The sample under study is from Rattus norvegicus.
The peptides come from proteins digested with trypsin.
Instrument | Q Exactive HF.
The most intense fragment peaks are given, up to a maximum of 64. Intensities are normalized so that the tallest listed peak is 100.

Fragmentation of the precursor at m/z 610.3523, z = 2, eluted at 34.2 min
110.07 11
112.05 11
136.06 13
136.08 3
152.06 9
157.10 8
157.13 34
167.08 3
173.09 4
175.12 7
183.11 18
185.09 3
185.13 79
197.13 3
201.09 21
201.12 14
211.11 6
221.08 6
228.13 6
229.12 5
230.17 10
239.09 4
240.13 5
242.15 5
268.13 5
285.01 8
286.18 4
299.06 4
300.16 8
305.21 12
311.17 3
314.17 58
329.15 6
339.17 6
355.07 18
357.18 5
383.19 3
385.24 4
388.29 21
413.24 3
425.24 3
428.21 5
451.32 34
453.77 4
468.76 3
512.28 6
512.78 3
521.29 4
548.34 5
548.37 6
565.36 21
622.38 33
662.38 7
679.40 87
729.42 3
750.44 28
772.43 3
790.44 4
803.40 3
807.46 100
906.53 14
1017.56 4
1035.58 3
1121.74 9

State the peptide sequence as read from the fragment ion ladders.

The neutral mass calculated from the precursor m/z 610.3523 and charge 2+ is 1218.690 Da.

y ions, from the C-terminus, starting at water plus a proton (19.018):
y1 451.32: +432.30 = K(+304.21)
y2 565.36: +114.04 = N
y3 622.38: +57.02 = G
y4 679.40: +57.02 = G
y5 750.44: +71.04 = A
y6 807.46: +57.02 = G
y7 906.53: +99.07 = V
y8 1035.58: +129.05 = E
MH+ exceeds the last y ion by 184.12, corresponding to tentatively A + L/I, order unknown

Here is the b series, read from the N-terminus and starting from a proton (1.007):
b2 185.13: +184.12 = tentatively A + L/I, order unknown
b3 314.17: +129.04 = E
b4 413.24: +99.07 = V

So far the sequence reads (184.12 Da)EVGAGGNK(tmtpro), with masses in place of the unread parts.

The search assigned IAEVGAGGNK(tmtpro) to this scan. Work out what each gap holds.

184.12: IA, 184.121 by calculation
Total: 1218.689 Da calculated, 1218.690 Da from the precursor.

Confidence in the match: 99%
Peak assignments:
157.10,internal VG
157.13,a(2)
173.09,internal AE-CO
185.13,b(2)
201.09,internal AE
201.12,internal EV-CO
211.11,internal EV-H2O
228.13,internal VGA
229.12,internal EV
286.18,a(3)
300.16,internal AEV
305.21,tag ion
314.17,b(3)
357.18,internal AEVG
385.24,a(4)
413.24,b(4)
451.32,y(1)
453.77,y(7)^2+
548.34,y(2)-NH3
565.36,y(2)
622.38,y(3)
662.38,y(4)-NH3
679.40,y(4)
750.44,y(5)
790.44,y(6)-NH3
807.46,y(6)
906.53,y(7)
1017.56,y(8)-H2O
1035.58,y(8)